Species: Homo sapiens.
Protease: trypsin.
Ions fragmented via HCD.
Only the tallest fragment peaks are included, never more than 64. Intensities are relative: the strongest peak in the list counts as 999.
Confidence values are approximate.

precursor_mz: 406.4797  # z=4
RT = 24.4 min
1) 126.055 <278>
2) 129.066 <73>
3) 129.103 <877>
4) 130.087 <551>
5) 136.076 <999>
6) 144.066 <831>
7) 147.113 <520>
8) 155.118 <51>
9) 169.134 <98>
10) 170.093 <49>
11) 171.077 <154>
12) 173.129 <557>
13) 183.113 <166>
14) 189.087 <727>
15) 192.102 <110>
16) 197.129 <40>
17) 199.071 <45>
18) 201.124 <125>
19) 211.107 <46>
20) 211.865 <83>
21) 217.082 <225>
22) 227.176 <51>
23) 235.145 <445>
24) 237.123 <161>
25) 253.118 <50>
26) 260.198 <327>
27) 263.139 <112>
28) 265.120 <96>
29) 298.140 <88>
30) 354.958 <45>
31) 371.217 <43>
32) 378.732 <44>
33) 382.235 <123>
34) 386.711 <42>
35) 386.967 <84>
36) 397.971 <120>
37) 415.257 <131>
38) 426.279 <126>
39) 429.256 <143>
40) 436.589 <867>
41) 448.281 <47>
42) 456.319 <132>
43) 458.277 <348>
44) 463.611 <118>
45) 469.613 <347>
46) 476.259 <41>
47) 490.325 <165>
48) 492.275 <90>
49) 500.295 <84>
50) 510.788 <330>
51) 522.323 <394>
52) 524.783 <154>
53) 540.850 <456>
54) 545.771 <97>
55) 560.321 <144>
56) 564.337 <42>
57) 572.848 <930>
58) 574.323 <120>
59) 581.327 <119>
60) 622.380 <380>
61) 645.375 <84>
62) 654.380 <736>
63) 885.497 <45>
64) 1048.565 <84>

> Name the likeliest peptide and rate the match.
DTVYTKGRVM[Oxidation]PVLK (near certain)

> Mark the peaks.
136.076 -> imm(Y), 572.848 -> y10²⁺, 129.103 -> y1-H2O, 436.589 -> y11³⁺, 654.380 -> y11²⁺, 189.087 -> a2, 173.129 -> internal-TV-CO, 130.087 -> y1-NH3, 147.113 -> y1, 540.850 -> y10-CH4SO²⁺, 235.145 -> internal-VY-CO, 522.323 -> y9²⁺, 622.380 -> y11-CH4SO²⁺, 458.277 -> y8²⁺, 469.613 -> y12³⁺, 260.198 -> y2, 217.082 -> b2, 183.113 -> internal-TV-H2O, 490.325 -> y9-CH4SO²⁺, 237.123 -> internal-YT-CO, 456.319 -> y4, 426.279 -> y8-CH4SO²⁺, 201.124 -> internal-TV, 382.235 -> y10³⁺, 263.139 -> internal-VY, 169.134 -> internal-PV-CO, 265.120 -> internal-YT, 298.140 -> b3-H2O, 645.375 -> y11-H2O²⁺, 199.071 -> b2-H2O, 564.337 -> y10-NH3²⁺, 197.129 -> internal-PV

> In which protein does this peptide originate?
Beta-casein (CSN2, P05814), residues 106 to 119.

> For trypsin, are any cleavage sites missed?
The chain stayed uncut after K6 and R8, which makes 2.